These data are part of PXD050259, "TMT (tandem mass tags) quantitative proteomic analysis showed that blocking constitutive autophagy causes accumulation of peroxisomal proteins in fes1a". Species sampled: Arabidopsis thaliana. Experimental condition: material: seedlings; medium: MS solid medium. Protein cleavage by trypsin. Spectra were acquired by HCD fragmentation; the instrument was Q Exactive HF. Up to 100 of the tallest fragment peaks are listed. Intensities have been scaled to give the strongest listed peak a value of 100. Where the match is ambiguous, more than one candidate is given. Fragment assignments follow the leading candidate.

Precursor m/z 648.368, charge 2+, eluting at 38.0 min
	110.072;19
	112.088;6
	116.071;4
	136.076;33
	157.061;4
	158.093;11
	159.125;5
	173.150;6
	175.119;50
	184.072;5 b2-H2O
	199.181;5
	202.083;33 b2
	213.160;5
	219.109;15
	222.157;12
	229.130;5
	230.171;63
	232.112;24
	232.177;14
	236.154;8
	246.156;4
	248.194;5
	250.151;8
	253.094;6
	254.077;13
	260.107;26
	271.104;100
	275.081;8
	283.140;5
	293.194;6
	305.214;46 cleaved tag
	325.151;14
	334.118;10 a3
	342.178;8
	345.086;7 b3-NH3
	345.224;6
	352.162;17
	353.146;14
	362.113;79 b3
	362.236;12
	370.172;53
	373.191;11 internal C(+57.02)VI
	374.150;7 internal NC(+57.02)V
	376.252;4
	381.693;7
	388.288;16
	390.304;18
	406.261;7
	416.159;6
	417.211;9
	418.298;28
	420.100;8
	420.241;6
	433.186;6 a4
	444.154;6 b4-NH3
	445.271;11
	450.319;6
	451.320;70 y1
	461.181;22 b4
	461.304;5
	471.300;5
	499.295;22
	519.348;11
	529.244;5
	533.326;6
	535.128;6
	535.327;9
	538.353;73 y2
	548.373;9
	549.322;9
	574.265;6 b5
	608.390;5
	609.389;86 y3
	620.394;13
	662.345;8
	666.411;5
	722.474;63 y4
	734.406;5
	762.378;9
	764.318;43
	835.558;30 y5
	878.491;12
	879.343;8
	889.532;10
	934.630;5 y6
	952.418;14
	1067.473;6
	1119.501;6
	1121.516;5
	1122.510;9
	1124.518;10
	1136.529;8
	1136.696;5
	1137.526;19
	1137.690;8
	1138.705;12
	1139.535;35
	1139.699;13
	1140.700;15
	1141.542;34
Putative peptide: SNC(+57.02)VIIASK(+304.21) - very strong, 99%
Mods: carbamidomethylation on C3 and a TMTpro tag on K9; Elemental formula: C49[13C]7H99N13[15N]2O17S; Calculated monoisotopic mass: 1294.7240 Da; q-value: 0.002; Residues the ladder does not order: S1-N2